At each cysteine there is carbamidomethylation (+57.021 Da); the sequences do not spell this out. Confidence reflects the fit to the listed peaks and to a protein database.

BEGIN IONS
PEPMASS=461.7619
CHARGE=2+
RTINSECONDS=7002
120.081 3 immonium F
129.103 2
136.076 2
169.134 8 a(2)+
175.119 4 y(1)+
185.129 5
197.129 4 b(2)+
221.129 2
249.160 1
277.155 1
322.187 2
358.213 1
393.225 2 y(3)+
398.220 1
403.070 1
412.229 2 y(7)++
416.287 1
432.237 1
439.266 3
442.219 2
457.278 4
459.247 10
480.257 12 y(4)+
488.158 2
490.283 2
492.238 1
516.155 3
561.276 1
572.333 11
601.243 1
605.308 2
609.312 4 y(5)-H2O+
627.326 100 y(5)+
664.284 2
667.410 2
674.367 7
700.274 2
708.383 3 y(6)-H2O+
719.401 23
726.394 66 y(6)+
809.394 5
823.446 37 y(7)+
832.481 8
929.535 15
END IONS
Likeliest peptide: VPVFSFAR (prob. 99%)
Elemental formula: C45H67N11O10 | Calculated mass: 921.5072 Da | Precursor error: +2.2 ppm | Intensity explained: 66% | Backbone bonds with an ion: 6 of 7 | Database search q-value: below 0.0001 | Source protein: Carbamoyl phosphate synthetase II (BN1205_030630, B9QN40) | Residues: 1458-1465 | Organism: Toxoplasma gondii
Probable second peptide in the scan: KQVTPLFIHFR, charge 3, m/z 462.61; its peaks: 322.187 = y(2)+; 457.278 = b(4)+; 459.247 = y(3)+; 572.333 = y(4)+; 719.401 = y(5)+; 832.481 = y(6)+; 929.535 = y(7)+

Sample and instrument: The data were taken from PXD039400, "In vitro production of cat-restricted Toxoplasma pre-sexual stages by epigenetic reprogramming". The study covers Homo sapiens and Toxoplasma gondii RH. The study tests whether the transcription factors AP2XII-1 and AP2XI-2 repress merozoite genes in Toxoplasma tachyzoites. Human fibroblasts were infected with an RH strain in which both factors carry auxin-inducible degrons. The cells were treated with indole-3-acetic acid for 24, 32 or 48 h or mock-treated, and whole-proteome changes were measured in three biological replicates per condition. Enzymatic digestion was performed using trypsin. The measurements were made on Q Exactive HF.